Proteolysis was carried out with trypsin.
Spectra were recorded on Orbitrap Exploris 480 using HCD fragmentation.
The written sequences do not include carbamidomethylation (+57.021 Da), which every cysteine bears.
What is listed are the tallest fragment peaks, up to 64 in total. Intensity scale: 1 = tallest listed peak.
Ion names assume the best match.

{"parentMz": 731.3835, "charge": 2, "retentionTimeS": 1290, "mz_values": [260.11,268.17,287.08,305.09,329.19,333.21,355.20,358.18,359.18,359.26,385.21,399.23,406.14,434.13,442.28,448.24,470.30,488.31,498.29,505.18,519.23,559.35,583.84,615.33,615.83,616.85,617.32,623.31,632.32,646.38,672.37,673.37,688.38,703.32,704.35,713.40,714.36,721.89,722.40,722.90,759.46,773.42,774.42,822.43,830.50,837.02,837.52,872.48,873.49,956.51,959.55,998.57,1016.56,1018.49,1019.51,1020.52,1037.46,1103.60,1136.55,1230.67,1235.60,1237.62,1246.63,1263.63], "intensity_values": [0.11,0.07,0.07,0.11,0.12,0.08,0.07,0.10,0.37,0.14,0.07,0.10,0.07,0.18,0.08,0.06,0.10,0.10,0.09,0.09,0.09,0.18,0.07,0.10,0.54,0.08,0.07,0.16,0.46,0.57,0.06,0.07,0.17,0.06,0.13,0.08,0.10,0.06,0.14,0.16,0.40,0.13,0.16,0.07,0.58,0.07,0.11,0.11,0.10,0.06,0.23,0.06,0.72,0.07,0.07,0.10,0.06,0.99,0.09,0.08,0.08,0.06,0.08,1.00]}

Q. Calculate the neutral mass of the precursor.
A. Take the m/z, subtract 1.00728, multiply what remains by 2, and you get 1460.752 Da.

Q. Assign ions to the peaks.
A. [(359.26, "y3 +LVK"), (488.31, "y4 +E"), (559.35, "y5 +A"), (646.38, "y6 +S"), (759.46, "y7 +L"), (830.50, "y8 +A"), (959.55, "y9 +E"), (1016.56, "y10 +G"), (1103.60, "y11 +S"), (1263.63, "y12 +C"), (632.32, "y12++"), (359.18, "b3 +VVC"), (470.30, "y4-H2O"), (623.31, "y12-H2O++"), (260.11, "VC internal"), (287.08, "CSG-H2O internal"), (305.09, "CSG internal"), (434.13, "CSGE internal")]

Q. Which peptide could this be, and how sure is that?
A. VVCSGEALSAELVK
Match confidence: very high, 99%